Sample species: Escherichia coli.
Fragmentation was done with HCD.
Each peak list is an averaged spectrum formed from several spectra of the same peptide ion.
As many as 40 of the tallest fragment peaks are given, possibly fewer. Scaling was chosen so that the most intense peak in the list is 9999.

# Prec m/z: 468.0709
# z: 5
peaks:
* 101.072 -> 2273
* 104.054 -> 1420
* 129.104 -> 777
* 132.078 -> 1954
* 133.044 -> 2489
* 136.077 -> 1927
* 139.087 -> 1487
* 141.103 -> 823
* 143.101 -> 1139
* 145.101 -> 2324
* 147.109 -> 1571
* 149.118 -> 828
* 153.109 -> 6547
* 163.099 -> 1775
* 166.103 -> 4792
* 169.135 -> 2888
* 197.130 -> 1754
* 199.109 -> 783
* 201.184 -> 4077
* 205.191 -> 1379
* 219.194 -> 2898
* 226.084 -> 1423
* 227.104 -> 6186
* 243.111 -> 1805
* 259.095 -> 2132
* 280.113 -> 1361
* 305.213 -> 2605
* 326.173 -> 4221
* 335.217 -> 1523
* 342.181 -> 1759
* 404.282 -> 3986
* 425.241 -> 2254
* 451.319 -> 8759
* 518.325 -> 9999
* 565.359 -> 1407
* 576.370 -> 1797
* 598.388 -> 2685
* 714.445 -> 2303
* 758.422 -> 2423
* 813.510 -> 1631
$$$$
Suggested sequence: (itraq8)-VNPVVPEVVNQVC(cam)FK(itraq8)
Confidence in the match: 0.99
Alternatives: none close
Elemental formula: C92[13C]14H174N26[15N]2O28S
Calculated monoisotopic mass: 2335.3183 Da
Share of listed intensity explained: 45%
Bond coverage: 7 of 14
Protein's organism: Escherichia coli
Order not fixed by the main ion series: P3-V4, P6-V12
Assigned peaks:
imm. Q: 101.072
imm. C(cam): 133.044
whole tag: 305.213
int. VPE: 326.173
int. VNQ: 342.181
b(1): 404.282
int. VVPE: 425.241
y(1): 451.319
b(2): 518.325
y(2): 598.388
b(4): 714.445
y(3): 758.422
b(5): 813.510